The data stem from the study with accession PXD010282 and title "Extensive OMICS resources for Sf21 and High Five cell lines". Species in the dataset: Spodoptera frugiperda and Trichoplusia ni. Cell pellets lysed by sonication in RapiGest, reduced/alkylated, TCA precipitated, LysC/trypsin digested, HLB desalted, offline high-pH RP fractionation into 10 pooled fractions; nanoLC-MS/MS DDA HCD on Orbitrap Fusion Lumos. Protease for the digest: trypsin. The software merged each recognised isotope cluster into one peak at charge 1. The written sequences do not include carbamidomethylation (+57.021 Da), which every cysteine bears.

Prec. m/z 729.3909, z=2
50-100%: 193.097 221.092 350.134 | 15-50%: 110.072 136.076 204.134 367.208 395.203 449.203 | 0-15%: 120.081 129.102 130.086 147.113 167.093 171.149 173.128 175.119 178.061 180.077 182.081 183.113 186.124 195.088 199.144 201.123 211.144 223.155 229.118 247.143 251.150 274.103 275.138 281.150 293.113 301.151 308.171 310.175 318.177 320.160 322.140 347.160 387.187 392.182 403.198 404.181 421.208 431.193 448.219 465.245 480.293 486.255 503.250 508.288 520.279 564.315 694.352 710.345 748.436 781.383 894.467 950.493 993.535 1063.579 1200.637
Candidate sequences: {"SLGHISDAIVFNGK": 0.99}
PTMs: none
Mass error: -0.1 ppm
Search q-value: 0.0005
Neutral mass: 1456.767 Da
Residues the ladder does not order: S1-L2, S6-D7
Peak annotations: 147.113 is y1 | 204.134 is y2 | 318.177 is y3 | 465.245 is y4 | 564.315 is y5 | 748.436 is y7 | 950.493 is y9 | 1063.579 is y10 | 1200.637 is y11 | 201.123 is b2 | 395.203 is b4 | 508.288 is b5 | 710.345 is b7 | 781.383 is b8 | 894.467 is b9 | 993.535 is b10 | 129.102 is y1-H2O | 130.086 is y1-NH3 | 186.124 is y2-H2O | 301.151 is y3-NH3 | 448.219 is y4-NH3 | 183.113 is b2-H2O | 173.128 is a2 | 367.208 is a4 | 480.293 is a5 | 274.103 is internal-SDA | 308.171 is internal-LGH | 387.187 is internal-ISDA | 110.072 is H immonium | 120.081 is F immonium